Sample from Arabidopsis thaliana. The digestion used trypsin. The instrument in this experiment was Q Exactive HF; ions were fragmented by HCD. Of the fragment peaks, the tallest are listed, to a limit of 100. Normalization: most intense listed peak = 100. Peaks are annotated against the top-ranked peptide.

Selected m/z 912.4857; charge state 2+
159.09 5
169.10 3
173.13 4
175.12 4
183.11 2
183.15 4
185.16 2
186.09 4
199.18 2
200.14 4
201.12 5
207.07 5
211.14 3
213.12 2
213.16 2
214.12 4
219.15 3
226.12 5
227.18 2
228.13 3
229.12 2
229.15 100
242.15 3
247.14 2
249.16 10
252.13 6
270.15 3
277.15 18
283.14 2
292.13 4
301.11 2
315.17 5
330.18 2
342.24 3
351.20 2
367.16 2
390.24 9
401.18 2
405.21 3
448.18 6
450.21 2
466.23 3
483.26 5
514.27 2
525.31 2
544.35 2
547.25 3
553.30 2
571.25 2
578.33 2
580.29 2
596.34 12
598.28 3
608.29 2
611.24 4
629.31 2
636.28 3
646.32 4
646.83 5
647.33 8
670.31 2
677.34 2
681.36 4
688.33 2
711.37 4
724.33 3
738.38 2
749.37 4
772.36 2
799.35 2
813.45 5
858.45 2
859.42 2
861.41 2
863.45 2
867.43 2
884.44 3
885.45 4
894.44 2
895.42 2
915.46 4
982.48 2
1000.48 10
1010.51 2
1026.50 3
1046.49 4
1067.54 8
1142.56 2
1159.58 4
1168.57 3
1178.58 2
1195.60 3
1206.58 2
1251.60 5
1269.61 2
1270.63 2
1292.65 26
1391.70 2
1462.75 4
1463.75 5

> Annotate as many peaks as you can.
229.15 y2 +PL; 342.24 y3 +L; 277.15 b2 +LY; 390.24 b3 +L; 553.30 b4 +Y; 681.36 b5 +Q; 738.38 b6 +G; 885.45 b7 +F; 1000.48 b8 +D; 1168.57 b10 +PA; 1269.61 b11 +T; 211.14 y2-H2O; 982.48 b8-H2O; 1251.60 b11-H2O; 249.16 a2; 525.31 a4; 252.13 int PAT-H2O; 270.15 int PAT; 315.17 int TVN; 405.21 int LYQ; 448.18 int QGFD; 483.26 int PATVN; 596.34 int PATVNL

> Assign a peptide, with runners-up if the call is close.
LYLYQGFDPATVNLPL 99%

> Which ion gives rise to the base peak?
The ion y2 accounts for m/z 229.15: the last 2 residues (PL), charge 1+.